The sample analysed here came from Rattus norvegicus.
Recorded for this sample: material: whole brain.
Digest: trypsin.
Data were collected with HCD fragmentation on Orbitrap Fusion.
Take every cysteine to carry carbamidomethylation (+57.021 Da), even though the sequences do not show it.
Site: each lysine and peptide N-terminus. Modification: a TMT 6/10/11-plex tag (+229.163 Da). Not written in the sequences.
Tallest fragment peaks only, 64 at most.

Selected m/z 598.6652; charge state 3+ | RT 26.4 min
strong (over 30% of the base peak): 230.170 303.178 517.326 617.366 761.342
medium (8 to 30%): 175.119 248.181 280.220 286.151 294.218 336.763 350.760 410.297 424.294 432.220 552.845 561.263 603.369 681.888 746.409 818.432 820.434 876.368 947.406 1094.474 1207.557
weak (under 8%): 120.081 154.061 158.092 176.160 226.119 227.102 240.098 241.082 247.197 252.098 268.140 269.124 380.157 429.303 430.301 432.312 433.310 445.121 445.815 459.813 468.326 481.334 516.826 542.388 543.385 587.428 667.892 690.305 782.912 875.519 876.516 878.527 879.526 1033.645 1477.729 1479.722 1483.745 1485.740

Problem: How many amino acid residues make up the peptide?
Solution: It contains 11 residues.

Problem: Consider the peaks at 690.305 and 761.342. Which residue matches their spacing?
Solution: Gap of 71.037 observed, consistent with residue mass 71.037 for alanine (A).

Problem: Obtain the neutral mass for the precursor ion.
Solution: Evaluating 3 × (m/z − 1.00728) gives 1792.974 Da.

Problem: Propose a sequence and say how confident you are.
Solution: KLFADAEEEQR 99%

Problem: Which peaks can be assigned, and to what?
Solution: imm(F) (120.081), y1-NH3 (158.092), y1 (175.119), tag ion (230.170), y2-NH3 (286.151), b1 2+ (294.218), y2 (303.178), b2 2+ (350.760), b3 2+ (424.294), y3 (432.220), b4 2+ (459.813), b5 2+ (517.326), b6 2+ (552.845), y4 (561.263), b1 (587.428), b7 2+ (617.366), b8 2+ (681.888), y5 (690.305), b9 2+ (746.409), y6 (761.342), y7 (876.368), y8 (947.406), b5 (1033.645), y9 (1094.474), y10 (1207.557)

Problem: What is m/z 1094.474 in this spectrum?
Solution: Peak at m/z 1094.474, assigned y9: the last 9 residues (FADAEEEQR), charge 1+.

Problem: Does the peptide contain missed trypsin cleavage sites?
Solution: The chain stayed uncut after K1, which makes 1.

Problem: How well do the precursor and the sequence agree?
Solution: Referenced to the computed m/z of 598.6648, the error is +0.7 ppm.

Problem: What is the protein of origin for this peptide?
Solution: Vesicle-fusing ATPase (Nsf, Q9QUL6), residues 304 to 314.